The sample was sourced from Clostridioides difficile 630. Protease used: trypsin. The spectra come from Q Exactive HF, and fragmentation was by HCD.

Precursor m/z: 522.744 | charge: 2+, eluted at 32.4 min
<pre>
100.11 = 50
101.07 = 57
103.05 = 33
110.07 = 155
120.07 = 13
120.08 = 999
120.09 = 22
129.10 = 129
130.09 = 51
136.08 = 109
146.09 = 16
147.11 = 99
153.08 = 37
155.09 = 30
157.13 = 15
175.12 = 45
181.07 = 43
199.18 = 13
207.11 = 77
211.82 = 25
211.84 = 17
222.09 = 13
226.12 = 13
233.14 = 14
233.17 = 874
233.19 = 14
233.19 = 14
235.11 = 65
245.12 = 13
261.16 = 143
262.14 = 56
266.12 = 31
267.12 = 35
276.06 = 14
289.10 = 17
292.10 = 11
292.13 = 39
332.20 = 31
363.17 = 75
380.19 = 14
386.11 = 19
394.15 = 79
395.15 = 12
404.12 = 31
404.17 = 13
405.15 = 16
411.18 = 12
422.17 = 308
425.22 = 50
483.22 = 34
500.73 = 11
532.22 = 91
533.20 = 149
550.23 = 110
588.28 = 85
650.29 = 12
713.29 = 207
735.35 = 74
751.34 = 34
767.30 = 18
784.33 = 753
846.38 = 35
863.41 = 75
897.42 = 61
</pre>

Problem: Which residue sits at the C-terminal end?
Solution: Lysine, written K.

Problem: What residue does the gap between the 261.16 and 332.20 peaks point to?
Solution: The interval measures 71.04 and matches alanine (A), residue mass 71.04.

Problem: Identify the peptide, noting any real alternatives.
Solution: {"FIAYQC[Carbamidomethyl]DK": "99%"}

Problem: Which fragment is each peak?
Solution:
| m/z | ion |
|---|---|
| 101.07 | imm. Q |
| 120.08 | imm. F |
| 129.10 | y1-18 |
| 130.09 | y1-17 |
| 136.08 | imm. Y |
| 147.11 | y1 |
| 207.11 | internal-AY-28 |
| 233.17 | a2 |
| 235.11 | internal-AY |
| 261.16 | b2 |
| 262.14 | y2 |
| 276.06 | internal-C[Carbamidomethyl]D |
| 289.10 | internal-QC[Carbamidomethyl] |
| 292.13 | internal-YQ |
| 332.20 | b3 |
| 363.17 | internal-AYQ |
| 405.15 | y3-17 |
| 422.17 | y3 |
| 532.22 | y4-18 |
| 533.20 | y4-17 |
| 550.23 | y4 |
| 713.29 | y5 |
| 767.30 | y6-17 |
| 784.33 | y6 |
| 897.42 | y7 |

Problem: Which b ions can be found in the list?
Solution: b2 and b3.

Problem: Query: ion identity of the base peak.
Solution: The ion observed at m/z 120.08 is imm. F. It represents the immonium ion of phenylalanine.

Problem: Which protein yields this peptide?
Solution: endopeptidase La (CD630_05640, Q189A7), residues 426 to 433.

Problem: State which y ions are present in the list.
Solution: y1, y2, y3, y4, y5, y6 and y7.